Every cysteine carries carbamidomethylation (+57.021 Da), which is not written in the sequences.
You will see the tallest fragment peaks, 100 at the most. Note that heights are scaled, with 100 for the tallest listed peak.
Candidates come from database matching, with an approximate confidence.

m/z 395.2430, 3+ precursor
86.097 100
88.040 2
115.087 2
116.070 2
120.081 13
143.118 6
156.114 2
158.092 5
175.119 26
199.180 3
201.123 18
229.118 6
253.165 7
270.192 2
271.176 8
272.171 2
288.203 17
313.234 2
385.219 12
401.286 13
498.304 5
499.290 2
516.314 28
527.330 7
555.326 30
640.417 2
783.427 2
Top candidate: LRDIGIDIIR [very strong]
Modifications: none
Formula: C52H94N16O15
Calculated mass: 1182.7085 Da
Matched intensity: 90%
Neutral mass: 1182.707 Da
Stretches of unproven order: L1-R2
Peak assignments: 86.097 (imm L/I); 88.040 (imm D); 158.092 (y(1)-NH3); 175.119 (y(1)); 201.123 (internal DI-CO); 229.118 (internal DI); 253.165 (b(2)-NH3); 270.192 (b(2)); 271.176 (y(2)-NH3); 288.203 (y(2)); 385.219 (b(3)); 401.286 (y(3)); 498.304 (b(4)); 499.290 (y(4)-NH3); 516.314 (y(4)); 527.330 (a(5)); 555.326 (b(5)); 783.427 (b(7))

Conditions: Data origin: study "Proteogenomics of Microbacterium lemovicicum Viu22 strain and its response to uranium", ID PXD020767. The biological material was derived from Microbacterium sp. LEw-1055. Sample conditions: strain: Viu22. Digest: trypsin. The spectra were recorded on Q Exactive HF.